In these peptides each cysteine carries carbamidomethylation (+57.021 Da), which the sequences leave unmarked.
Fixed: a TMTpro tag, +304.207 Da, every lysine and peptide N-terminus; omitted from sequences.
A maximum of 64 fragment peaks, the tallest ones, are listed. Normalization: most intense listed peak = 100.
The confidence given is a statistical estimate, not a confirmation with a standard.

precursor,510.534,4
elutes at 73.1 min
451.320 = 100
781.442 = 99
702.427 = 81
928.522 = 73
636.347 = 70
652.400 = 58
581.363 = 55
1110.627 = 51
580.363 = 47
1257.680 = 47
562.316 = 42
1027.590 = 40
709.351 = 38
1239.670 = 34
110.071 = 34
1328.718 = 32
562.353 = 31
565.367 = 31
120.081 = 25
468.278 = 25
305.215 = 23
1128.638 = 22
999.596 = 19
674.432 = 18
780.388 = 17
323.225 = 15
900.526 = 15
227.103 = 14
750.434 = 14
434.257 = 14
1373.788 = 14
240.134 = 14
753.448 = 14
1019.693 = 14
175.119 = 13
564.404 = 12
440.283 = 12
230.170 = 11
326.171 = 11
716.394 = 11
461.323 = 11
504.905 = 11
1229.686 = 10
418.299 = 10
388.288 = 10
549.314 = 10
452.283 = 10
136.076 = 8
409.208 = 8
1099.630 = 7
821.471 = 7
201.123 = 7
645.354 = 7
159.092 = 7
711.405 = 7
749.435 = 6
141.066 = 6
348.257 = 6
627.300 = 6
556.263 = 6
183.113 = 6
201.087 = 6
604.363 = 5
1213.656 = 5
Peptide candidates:
  FLHPEVTEAMEK: very high
Molecular formula: C80[13C]14H149N17[15N]4O26S; Explained intensity: 54%; Cleavages seen: 10 of 11; Measured neutral mass: 2038.107 Da; Stretches of unproven order: P4-E5
Peak labels: immonium H at 110.071 | immonium F at 120.081 | int(VT-H2O) at 183.113 | int(EA) at 201.087 | int(VT) at 201.123 | int(PE) at 227.103 | intact tag at 305.215 | int(PEV) at 326.171 | y(1) at 451.320 | b(1) at 452.283 | int(PEVTE) at 556.263 | y(2)-H2O at 562.353 | b(2) at 565.367 | y(2) at 580.363 | int(PEVTEA) at 627.300 | a(3) at 674.432 | b(3) at 702.427 | y(3) at 711.405 | a(5) at 900.526 | b(5) at 928.522 | a(6) at 999.596 | b(6) at 1027.590 | b(7)-H2O at 1110.627 | b(7) at 1128.638 | a(8) at 1229.686 | b(8)-H2O at 1239.670 | b(8) at 1257.680 | b(9) at 1328.718

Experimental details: This sample is of Rattus norvegicus origin. The sample: material: hippocampus; time: young adult (8 weeks old at start); tmt mix: ethanol gavage and water gavage rats; fraction: 3. Digestion enzyme: trypsin. Instrument for these spectra: Q Exactive HF.